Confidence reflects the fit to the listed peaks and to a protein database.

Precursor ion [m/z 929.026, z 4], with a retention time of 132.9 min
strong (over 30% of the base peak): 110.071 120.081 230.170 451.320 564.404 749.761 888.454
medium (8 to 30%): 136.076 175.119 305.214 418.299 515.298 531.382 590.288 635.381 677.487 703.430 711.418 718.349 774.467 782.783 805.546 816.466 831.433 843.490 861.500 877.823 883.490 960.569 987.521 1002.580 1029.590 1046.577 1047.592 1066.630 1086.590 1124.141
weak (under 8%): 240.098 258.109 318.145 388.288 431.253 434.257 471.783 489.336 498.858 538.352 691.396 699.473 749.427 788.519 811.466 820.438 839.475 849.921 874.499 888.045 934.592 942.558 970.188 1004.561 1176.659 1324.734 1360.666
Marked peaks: imm(F) (120.081); internal EQ-H2O (240.098); internal EQ (258.109); cleaved tag (305.214); b1 (434.257); y1 (451.320); y2 (564.404); b8^3 (635.381); y3 (677.487); b10^3 (711.418); b11^3 (749.761); b12^3 (782.783); y4-NH3 (788.519); y4 (805.546); b13^3 (816.466); y17^3 (877.823); b15^3 (883.490); b7^2 (888.045); y5 (934.592); b17^3 (970.188); b10^2 (1066.630); b11^2 (1124.141); b15^2 (1324.734)
Best candidate: [TMTpro]-EK[TMTpro]SEFK[TMTpro]LELDDVTSNMEQIIK[TMTpro]
Confidence: firm
Other possibilities: none in contention
PTMs: a TMTpro tag on the N-terminus, a TMTpro tag on K2, a TMTpro tag on K6 and a TMTpro tag on K21
Elemental formula: C140[13C]28H278N30[15N]8O51S
Bond coverage: 14 of 20
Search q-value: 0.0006
Order taken from the database: K2-E4, F5-L7, L9-D10, S14-N15

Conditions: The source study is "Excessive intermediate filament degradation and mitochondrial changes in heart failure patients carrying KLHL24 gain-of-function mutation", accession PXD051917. Sample origin: Homo sapiens. Proteins were proteolysed with trypsin. The fragmentation method was HCD, and the measurements were made on Orbitrap Exploris 480.